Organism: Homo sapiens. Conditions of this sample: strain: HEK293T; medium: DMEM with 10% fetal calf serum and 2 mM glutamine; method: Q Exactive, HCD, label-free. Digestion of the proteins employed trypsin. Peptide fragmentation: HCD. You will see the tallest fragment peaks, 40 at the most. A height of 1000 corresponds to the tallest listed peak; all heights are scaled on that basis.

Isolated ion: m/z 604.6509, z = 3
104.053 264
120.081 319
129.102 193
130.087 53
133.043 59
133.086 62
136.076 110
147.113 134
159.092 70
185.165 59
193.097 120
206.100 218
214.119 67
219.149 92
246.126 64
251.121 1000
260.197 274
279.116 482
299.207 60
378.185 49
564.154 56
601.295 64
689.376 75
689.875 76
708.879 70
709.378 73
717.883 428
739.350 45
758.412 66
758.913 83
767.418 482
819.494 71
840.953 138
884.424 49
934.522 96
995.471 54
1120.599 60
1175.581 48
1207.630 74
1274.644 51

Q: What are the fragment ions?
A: y(1) +K = 147.11; y(2) +L = 260.20; y(7) = 819.49; y(8) +D = 934.52; y(9) +W = 1120.60; y(10) +S = 1207.63; y(12)^2+ +GL = 689.38; y(13)^2+ +G = 717.88; y(14)^2+ +V = 767.42; y(15)^2+ +F = 840.95; b(2) +MF = 279.12; b(3) +V = 378.19; y(1)-18 = 129.10; y(1)-17 = 130.09; y(13)-18^2+ = 708.88; y(14)-18^2+ = 758.41; a(2) = 251.12; VGG internal = 214.12; M immonium = 104.05; F immonium = 120.08; W immonium = 159.09; y(12)^2+ M+1 = 689.88; y(13)-18^2+ M+1 = 709.38; y(14)-18^2+ M+1 = 758.91

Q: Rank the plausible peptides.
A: MFVGGLSWDTSKKDLK, probability 99%

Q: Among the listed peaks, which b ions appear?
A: b2 and b3.

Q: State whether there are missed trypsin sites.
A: 2, located after K12 and K13.

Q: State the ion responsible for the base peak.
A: m/z 251.121 is assigned as a(2), that is, the first 2 residues (MF), charge 1+, minus CO.